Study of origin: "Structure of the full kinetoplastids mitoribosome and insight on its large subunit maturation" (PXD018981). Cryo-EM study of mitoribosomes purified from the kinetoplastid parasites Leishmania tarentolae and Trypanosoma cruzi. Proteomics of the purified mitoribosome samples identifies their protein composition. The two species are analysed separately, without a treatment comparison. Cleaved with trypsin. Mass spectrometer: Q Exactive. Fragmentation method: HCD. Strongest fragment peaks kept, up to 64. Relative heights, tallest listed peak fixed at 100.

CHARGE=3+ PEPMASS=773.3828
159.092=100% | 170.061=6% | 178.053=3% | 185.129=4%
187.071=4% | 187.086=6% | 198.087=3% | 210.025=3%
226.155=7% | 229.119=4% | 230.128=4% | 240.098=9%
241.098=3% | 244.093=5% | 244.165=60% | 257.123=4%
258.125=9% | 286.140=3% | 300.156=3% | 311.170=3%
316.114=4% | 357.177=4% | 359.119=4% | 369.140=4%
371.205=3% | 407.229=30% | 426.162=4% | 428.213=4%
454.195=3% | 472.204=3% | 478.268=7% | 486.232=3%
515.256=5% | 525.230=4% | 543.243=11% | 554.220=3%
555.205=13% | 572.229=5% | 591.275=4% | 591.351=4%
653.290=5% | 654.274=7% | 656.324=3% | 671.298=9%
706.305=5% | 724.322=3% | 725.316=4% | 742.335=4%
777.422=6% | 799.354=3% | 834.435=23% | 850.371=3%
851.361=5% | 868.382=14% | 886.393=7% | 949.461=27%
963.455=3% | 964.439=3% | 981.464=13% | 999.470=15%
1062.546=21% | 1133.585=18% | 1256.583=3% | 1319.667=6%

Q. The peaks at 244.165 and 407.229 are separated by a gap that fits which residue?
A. The separation is 163.064, consistent with tyrosine (Y) at residue mass 163.063.

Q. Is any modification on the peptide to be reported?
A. Modifications to report: none.

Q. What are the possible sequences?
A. QQEGEVAGSLWALDGGELAYPK
Probability: 99%
Runners-up: n/a

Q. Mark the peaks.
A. 159.09 -> imm(W) | 244.17 -> y2 | 407.23 -> y3 | 949.46 -> y9 | 834.44 -> y8 | 1062.55 -> y10 | 1133.59 -> y11 | 999.47 -> b10 | 868.38 -> b9-H2O | 981.46 -> b10-H2O | 555.21 -> b5-NH3 | 240.10 -> b2-NH3 | 258.13 -> WA internal | 671.30 -> b6 | 226.16 -> y2-H2O | 478.27 -> y4 | 886.39 -> b9 | 654.27 -> b6-NH3 | 1319.67 -> y12 | 777.42 -> y7 | 572.23 -> b5 | 244.09 -> GGE internal | 653.29 -> b6-H2O | 725.32 -> b7-NH3 | 187.07 -> EG internal | 357.18 -> GEVA internal | 369.14 -> b3-NH3 | 591.35 -> y5 | 257.12 -> b2 | 229.12 -> EV internal | 426.16 -> b4-NH3 | 316.11 -> EGE internal | 359.12 -> DGGE internal | 185.13 -> AL internal | 742.34 -> b7 | 230.13 -> WA-CO internal | 799.35 -> b8 | 1256.58 -> b12 | 371.21 -> LWA internal | 286.14 -> GEV internal | 724.32 -> b7-H2O | 486.23 -> WALD internal | 554.22 -> b5-H2O | 300.16 -> EVA internal

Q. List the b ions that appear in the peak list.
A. b2, b5, b6, b7, b8, b9, b10 and b12.

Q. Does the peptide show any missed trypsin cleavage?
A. The peptide contains none.